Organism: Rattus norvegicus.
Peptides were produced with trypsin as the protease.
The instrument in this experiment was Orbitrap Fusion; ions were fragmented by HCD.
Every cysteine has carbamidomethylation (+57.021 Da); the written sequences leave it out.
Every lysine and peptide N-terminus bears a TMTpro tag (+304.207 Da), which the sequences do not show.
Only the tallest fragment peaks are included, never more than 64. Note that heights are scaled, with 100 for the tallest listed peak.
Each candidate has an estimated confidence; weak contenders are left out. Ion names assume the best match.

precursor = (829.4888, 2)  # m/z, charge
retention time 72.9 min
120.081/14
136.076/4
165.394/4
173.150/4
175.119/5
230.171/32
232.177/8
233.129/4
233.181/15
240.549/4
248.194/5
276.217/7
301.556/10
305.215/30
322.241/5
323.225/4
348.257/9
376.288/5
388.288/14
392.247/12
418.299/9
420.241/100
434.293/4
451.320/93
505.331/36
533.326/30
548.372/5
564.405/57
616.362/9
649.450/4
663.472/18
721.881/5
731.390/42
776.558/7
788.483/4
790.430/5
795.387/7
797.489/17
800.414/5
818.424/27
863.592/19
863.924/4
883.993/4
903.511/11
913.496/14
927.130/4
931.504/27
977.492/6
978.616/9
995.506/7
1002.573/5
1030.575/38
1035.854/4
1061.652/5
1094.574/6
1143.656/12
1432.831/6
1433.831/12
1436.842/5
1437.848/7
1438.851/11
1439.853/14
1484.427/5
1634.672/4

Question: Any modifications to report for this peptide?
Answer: Yes, the peptide has oxidation on M3.

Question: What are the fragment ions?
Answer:
y1 +K: 451.320
y2 +L: 564.405
y3 +V: 663.472
y4 +L: 776.558
y5 +S: 863.592
y6 +D: 978.616
b1 +D: 420.241
b2 +I: 533.326
b4 +M[Oxidation]D: 795.387
b6 +SL: 995.506
b7 +V: 1094.574
y1-NH3: 434.293
y7-CH4SO: 1061.652
b3-CH4SO: 616.362
b4-CH4SO: 731.390
b5-CH4SO: 818.424
b6-CH4SO: 931.504
b6-H2O: 977.492
b7-CH4SO: 1030.575
b8-CH4SO: 1143.656
a1: 392.247
a2: 505.331
precursor-CH4SO++: 797.489
whole tag: 305.215

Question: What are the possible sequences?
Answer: DIM[Oxidation]DSLVLK
Estimated confidence: very high

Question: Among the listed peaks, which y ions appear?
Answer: y1, y2, y3, y4, y5 and y6.

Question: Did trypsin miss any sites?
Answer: There are none.

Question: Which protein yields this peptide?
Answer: Leucine rich repeat containing 47 (Lrrc47, F1LT49), residues 513 to 521.

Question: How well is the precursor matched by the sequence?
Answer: m/z (calc) = 829.4881; error = +0.8 ppm.